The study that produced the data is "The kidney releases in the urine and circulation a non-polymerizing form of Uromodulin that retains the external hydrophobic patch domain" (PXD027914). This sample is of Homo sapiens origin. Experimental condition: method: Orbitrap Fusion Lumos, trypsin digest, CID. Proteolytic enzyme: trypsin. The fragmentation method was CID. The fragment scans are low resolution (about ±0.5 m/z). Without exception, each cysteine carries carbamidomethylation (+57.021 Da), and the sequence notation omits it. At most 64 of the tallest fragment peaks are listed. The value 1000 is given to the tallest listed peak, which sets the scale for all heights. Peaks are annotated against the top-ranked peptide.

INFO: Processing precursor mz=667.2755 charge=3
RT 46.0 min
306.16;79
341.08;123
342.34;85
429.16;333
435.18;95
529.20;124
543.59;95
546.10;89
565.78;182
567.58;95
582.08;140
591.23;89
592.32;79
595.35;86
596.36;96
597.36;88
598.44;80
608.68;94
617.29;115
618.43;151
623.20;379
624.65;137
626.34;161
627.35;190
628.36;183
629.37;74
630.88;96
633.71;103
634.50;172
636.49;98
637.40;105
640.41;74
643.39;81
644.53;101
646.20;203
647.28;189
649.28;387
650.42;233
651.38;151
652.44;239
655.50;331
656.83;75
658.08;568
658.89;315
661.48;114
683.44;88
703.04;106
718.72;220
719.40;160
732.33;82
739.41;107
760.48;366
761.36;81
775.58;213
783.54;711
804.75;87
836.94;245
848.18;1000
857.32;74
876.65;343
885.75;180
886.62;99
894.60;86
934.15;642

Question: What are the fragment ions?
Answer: {"306.16": "y3", "435.18": "y4", "703.04": "y12²⁺", "596.36": "b5", "683.44": "b6", "342.34": "b6²⁺", "783.54": "b13²⁺", "848.18": "b14²⁺", "876.65": "b15²⁺", "934.15": "b16²⁺", "623.20": "b16³⁺"}

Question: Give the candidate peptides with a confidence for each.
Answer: {"RDPQVSPMHCLDEEGDD": "very high, 99%"}

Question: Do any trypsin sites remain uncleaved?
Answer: The peptide has 1, after R1.

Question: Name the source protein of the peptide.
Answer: Collagen alpha-1(XVIII) chain (COL18A1, P39060), residues 642 to 658.

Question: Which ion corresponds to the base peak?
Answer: Assignment for m/z 848.18: b14²⁺, i.e. the first 14 residues (RDPQVSPMHCLDEE), charge 2+.

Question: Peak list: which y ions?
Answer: y3, y4 and y12.